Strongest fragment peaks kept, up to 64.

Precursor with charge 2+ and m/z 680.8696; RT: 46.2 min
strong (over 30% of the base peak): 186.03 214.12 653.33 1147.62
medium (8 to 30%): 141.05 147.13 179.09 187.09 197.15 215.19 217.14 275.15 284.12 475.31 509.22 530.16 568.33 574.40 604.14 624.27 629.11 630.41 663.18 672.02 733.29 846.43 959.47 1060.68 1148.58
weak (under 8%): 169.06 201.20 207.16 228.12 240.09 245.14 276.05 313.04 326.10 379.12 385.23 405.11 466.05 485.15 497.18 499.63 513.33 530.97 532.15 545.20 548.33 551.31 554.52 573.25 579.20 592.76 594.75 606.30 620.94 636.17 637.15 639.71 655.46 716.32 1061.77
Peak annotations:
* 147.13 = y1 +K
* 275.15 = y2 +K
* 475.31 = y4 +AE
* 733.29 = y6 +EE
* 846.43 = y7 +L
* 959.47 = y8 +L
* 1060.68 = y9 +T
* 1147.62 = y10 +S
* 574.40 = y10^2
* 214.12 = b2 +NV
* 716.32 = y6-17
* 197.15 = b2-17
* 284.12 = b3-17
* 385.23 = b4-17
* 497.18 = b5-18
* 186.03 = a2
* 672.02 = precursor-18^2
* 1061.77 = y9+i
* 1148.58 = y10+i
Sequence: NVSTLLEEAEKK (high, 99%)
Mods: none; Elemental formula: C58H101N15O22; Precursor mass error: +0.1 ppm; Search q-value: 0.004; Protein: Myosin-10 (MYH10, P35580); Protein positions: 1291-1302; Measured neutral mass: 1359.725 Da; Stretches of unproven order: N1-V2, A9-E10

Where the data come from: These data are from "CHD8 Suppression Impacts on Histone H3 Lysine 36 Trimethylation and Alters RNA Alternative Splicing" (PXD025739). Material from Homo sapiens was analysed. Experimental condition: strain: iPSC-derived neural progenitor line GM8330-8; material: nuclear fraction; treatment: CHD8 immunoprecipitation (antibody NB100-60417, N-terminal); extract: co-immunoprecipitate, in-gel trypsin digest. Digestion of the proteins employed trypsin. These are HCD spectra acquired on Orbitrap Fusion. Low-resolution MS/MS; allow 0.5 m/z on fragment masses.